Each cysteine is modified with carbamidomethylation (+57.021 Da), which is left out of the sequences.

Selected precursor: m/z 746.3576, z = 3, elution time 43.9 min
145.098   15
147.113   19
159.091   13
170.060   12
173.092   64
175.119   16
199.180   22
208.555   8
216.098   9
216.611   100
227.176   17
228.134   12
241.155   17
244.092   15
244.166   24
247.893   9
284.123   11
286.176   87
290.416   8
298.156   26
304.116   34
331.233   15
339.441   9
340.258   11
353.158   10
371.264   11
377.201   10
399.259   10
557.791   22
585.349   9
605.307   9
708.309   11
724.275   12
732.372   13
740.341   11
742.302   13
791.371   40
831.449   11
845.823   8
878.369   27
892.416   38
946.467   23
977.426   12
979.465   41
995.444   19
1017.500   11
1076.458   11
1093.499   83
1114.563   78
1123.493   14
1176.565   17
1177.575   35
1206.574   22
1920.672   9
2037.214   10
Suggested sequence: ETGTEHSPGVQPADVEEVVEK
Estimated confidence: 90%
Not ruled out: none in contention
Elemental formula: C94H149N25O38; Backbone bonds with an ion: 8 of 20; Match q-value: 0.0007; From protein: Mth938 domain-containing protein (AAMDC, Q32PA8); Location: 40-60; Protein's organism: Bos taurus; Observed mass: 2236.051 Da
Identified fragments: 147.113 (y1), 284.123 (internal-PAD), 557.791 (y10^2+), 724.275 (b7-18), 732.372 (y6), 740.341 (prec-18^3+), 742.302 (b7), 831.449 (y7), 878.369 (b9-18), 946.467 (y8), 977.426 (b10-18), 995.444 (b10), 1017.500 (y9), 1114.563 (y10), 1123.493 (b11)
Looks chimeric with: TALINSTGEEVAMR, 2+, precursor 746.38. Ions: 173.092 (b2), 175.119 (y1), 286.176 (b3), 399.259 (b4), 605.307 (y5), 791.371 (y7), 892.416 (y8), 1093.499 (y10), 1206.574 (y11)

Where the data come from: Sample origin: Bos taurus. Sample conditions: material: anterior pituitary; time: 21 weeks of age. Proteins were digested with trypsin. Tandem mass spectra were obtained on Q Exactive HF by means of HCD fragmentation.